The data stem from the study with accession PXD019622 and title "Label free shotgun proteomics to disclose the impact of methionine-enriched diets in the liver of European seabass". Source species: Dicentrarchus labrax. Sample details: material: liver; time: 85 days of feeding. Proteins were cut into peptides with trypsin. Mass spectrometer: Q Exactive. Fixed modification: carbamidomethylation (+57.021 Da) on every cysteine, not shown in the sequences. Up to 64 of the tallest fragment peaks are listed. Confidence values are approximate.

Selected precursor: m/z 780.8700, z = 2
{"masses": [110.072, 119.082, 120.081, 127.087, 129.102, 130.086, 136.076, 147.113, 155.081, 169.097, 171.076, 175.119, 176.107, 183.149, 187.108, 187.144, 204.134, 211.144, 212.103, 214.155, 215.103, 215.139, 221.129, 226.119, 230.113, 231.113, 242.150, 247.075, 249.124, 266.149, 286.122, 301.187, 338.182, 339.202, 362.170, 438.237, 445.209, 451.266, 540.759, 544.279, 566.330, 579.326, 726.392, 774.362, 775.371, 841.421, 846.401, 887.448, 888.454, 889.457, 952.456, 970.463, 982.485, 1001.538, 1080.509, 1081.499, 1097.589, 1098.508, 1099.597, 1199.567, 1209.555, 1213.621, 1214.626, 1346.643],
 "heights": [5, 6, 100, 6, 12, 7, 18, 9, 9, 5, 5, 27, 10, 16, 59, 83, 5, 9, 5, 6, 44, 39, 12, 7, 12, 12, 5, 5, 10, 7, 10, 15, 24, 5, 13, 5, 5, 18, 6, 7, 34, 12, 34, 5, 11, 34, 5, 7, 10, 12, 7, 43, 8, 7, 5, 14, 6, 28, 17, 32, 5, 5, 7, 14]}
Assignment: DVFTQEDFQLYR 99%
Molecular formula: C71H101N17O23; Calculated mass: 1559.7256 Da; Error: -0.1 ppm; Explained intensity: 56%; Bonds covered: 9 of 11; From protein: 2-oxoglutarate and iron dependent oxygenase domain containing 3 (ogfod3, E6ZGI8); Position in protein: 168-179; Species: Dicentrarchus labrax
Fragment annotation: 120.081 is Imm-F; 136.076 is Imm-Y; 175.119 is y1; 187.108 is a2; 212.103 is int(TQ-H2O); 214.155 is int(QL-CO); 215.103 is b2; 221.129 is int(FT-CO); 230.113 is int(TQ); 231.113 is int(FT-H2O); 242.150 is int(QL); 249.124 is int(FT); 338.182 is y2; 362.170 is b3; 445.209 is b4-H2O; 451.266 is y3; 540.759 is y8-H2O^2+; 579.326 is y4; 726.392 is y5; 841.421 is y6; 952.456 is y7-H2O; 970.463 is y7; 1080.509 is y8-H2O; 1081.499 is y8-NH3; 1199.567 is y9; 1346.643 is y10
Likely co-fragmented peptide: TLMDPIITEYYAK, charge 2, m/z 779.39; its peaks: 147.113 is y1; 215.139 is b2; 544.279 is y4; 774.362 is y6; 887.448 is y7; 1097.589 is y9